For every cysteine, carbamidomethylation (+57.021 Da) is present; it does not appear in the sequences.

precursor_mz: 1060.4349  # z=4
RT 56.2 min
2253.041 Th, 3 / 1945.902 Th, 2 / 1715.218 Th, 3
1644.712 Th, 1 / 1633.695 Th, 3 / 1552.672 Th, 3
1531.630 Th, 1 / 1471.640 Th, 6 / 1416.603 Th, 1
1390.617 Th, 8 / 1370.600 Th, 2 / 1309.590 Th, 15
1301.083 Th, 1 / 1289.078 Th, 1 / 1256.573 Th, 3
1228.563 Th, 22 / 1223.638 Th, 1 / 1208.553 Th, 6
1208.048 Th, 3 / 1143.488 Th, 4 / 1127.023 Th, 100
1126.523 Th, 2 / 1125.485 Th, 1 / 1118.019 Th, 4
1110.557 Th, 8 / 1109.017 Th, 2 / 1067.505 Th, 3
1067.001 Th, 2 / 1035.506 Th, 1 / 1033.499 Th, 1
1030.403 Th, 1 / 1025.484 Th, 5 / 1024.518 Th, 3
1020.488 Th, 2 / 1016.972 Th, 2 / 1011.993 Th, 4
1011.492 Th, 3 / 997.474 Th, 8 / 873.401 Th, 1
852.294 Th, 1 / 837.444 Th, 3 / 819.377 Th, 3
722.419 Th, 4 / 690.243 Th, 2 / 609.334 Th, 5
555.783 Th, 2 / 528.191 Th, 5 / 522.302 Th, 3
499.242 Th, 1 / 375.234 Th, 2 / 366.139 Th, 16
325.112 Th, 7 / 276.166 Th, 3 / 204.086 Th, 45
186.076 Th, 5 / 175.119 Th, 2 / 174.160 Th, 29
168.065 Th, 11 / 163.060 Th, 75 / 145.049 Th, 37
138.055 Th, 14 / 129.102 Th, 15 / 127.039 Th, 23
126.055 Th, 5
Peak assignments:
ion	m/z
HexNAc fragment oxonium	138.055
HexNAc-2H2O oxonium	168.065
y1	175.119
HexNAc-H2O oxonium	186.076
HexNAc oxonium	204.086
y2	276.166
HexHexNAc oxonium	366.139
y3	375.234
y8++	499.242
y4	522.302
Hex2HexNAc oxonium	528.191
y9++	555.783
y5	609.334
y6	722.419
Y2+++	819.377
y7	837.444
Y3+++	873.401
y8	997.474
Y0++	1025.484
y9	1110.557
Y1++	1127.023
y10	1223.638
Y2++	1228.563
Y3++	1309.590
Y4++	1390.617
Y5++	1471.640
Y1	2253.041
Possible peptides:
* GSN[Glycan:HexNAc2Hex11]HSDQTIICDLSFVTR, probable, 90%
Mods: an N-glycan of composition HexNAc2Hex11 on N3
Chemical formula: C167H272N28O96S
Monoisotopic mass: 4237.6984 Da
Bonds covered: 10 of 17
Protein: pH-regulated antigen PRA1 (PRA1, P87020)
Species: Candida albicans
Measured neutral mass: 4237.710 Da
Order taken from the database: G1-T8

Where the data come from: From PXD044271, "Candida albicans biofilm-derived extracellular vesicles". Biological source: Candida albicans. Proteomic identification of proteins carried by extracellular vesicles isolated from 48-h biofilms of Candida albicans, used to study the vesicles' roles in caspofungin tolerance, biofilm detachment and proteolytic activity. The deposited run covers vesicles from strain SC5314. Conditions of this sample: strain: SC5314; material: biofilm-derived extracellular vesicles; medium: RPMI 1640 with HEPES; time: 48 h biofilm growth. The proteins had been digested by trypsin. MS instrument: Q Exactive HF.